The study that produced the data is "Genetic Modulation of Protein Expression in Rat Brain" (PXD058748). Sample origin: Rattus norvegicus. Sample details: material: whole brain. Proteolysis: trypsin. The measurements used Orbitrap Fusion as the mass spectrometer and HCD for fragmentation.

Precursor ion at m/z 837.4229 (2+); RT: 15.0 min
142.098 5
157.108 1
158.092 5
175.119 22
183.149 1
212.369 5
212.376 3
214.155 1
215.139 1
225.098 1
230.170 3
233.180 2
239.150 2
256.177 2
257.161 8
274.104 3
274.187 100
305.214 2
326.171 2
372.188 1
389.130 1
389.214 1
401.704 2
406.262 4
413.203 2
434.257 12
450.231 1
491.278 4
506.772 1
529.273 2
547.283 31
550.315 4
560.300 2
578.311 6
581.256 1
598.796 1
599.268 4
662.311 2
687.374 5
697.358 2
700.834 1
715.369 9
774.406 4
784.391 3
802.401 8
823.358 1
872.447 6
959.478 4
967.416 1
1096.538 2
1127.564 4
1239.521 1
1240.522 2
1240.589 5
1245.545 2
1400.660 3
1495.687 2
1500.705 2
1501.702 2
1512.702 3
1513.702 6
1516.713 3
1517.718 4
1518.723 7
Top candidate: [TMTpro]-EGSHSPLDSADVR
Estimated confidence: 99%
Elemental formula: C63[13C]7H113N19[15N]2O26 | Precursor mass error: -1.7 ppm | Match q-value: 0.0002 | Source protein: G-protein-signaling modulator 1 (Gpsm1, Q9R080) | Protein positions: 465-477 | Taxon: Rattus norvegicus | Order not fixed by the main ion series: S9-A10
Identified fragments: y1-H2O+ 157.108, y1-NH3+ 158.092, y1+ 175.119, int(SH) 225.098, y2-H2O+ 256.177, y2-NH3+ 257.161, int(DSA) 274.104, y2+ 274.187, intact tag 305.214, int(PLD) 326.171, y3-NH3+ 372.188, int(DSAD) 389.130, y3+ 389.214, a1+ 406.262, int(SPLD) 413.203, b1+ 434.257, b6++ 450.231, b2+ 491.278, b7++ 506.772, y5-H2O+ 529.273, y5+ 547.283, a3+ 550.315, b3-H2O+ 560.300, b3+ 578.311, b9-H2O++ 598.796, int(PLDSAD) 599.268, y6+ 662.311, a4+ 687.374, b4-H2O+ 697.358, b11++ 700.834, b4+ 715.369, a5+ 774.406, b5-H2O+ 784.391, b5+ 802.401, y8+ 872.447, y9+ 959.478, y10+ 1096.538, b8+ 1127.564, y12+ 1240.589, b11+ 1400.660